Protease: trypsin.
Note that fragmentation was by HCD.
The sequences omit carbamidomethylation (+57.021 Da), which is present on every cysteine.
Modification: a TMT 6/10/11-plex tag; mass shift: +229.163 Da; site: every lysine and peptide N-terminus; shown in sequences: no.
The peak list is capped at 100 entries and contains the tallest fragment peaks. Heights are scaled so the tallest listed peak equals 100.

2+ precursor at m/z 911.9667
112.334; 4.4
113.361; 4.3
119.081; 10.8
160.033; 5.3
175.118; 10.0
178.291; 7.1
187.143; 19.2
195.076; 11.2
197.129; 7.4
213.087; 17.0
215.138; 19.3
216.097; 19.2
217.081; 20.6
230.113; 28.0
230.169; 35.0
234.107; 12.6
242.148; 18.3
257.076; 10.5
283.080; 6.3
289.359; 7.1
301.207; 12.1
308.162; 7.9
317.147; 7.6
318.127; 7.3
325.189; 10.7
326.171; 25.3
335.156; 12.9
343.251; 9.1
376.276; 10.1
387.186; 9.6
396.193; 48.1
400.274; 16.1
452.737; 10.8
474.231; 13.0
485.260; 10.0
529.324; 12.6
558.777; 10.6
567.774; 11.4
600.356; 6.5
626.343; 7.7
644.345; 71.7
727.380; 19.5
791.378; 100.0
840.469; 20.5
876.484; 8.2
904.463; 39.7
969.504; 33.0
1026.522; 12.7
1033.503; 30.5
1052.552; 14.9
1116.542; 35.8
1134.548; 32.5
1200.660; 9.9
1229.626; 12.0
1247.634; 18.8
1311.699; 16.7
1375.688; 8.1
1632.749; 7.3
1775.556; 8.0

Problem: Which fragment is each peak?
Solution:
ion	m/z
b5	791.38
b4	644.35
b6	904.46
b8-H2O	1116.54
cleaved tag	230.17
b7-CH4SO	969.50
b8	1134.55
b7	1033.50
int. TQ	230.11
y2-NH3	217.08
b6-CH4SO	840.47
b5-CH4SO	727.38
int. TL	215.14
y2-H2O	216.10
int. TL-CO	187.14
b9	1247.63
int. LQ	242.15
b10-CH4SO	1311.70
b2	400.27
y3	335.16
y2	234.11
b1	301.21
b9-H2O	1229.63
b10	1375.69
y3-H2O	317.15
int. TL-H2O	197.13
y3-NH3	318.13

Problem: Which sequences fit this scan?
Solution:
#1 AVEDM(+15.99)LETLQITQS 99%

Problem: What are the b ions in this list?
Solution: b1, b2, b4, b5, b6, b7, b8, b9 and b10.

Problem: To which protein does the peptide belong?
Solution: ER membrane protein complex subunit 2 (EMC2, Q15006, Homo sapiens), residues 284 to 297; it is shared, with other genes numbering 1.

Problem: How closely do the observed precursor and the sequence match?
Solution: Computed m/z 911.9689, giving -2.4 ppm error.